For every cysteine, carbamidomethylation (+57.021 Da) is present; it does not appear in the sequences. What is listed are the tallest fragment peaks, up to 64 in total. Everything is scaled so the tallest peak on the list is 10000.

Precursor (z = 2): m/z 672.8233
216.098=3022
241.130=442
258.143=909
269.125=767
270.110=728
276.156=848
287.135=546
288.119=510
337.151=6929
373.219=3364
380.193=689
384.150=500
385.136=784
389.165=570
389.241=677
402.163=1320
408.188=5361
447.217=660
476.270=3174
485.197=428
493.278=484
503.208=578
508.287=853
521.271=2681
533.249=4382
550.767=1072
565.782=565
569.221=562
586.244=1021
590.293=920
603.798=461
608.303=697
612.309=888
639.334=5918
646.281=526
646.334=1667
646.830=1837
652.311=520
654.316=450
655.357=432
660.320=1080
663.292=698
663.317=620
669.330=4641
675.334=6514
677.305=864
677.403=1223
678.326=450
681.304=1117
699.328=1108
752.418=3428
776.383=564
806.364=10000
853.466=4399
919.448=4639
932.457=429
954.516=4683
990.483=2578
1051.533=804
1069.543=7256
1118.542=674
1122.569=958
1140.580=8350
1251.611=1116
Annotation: 337.151 [b3-H2O] | 373.219 [y3] | 408.188 [b4-H2O] | 521.271 [b5-H2O] | 533.249 [y4] | 550.767 [y9-H2O(2+)] | 608.303 [y10(2+)] | 646.334 [y5] | 681.304 [b6-H2O] | 806.364 [y6] | 919.448 [y7] | 990.483 [y8] | 1118.542 [y9]
Matches: {"EPQALCICPTR": "99%"}
Modified residues: only the fixed ones | Molecular formula: C55H93N17O18S2 | Calculated mass: 1343.6326 Da | Precursor error: -0.4 ppm | Matched intensity: 36% | Precursor neutral mass: 1343.632 Da | Order not shown by the fragments: P9-R11

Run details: The sample material stems from Arabidopsis thaliana. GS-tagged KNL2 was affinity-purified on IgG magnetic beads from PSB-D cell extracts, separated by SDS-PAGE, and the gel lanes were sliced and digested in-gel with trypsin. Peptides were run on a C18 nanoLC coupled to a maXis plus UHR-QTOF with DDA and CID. Experimental condition: extract: IgG bead affinity purification, in-gel tryptic digest. Protein cleavage by trypsin. The mass spectrometer used for acquisition was maXis.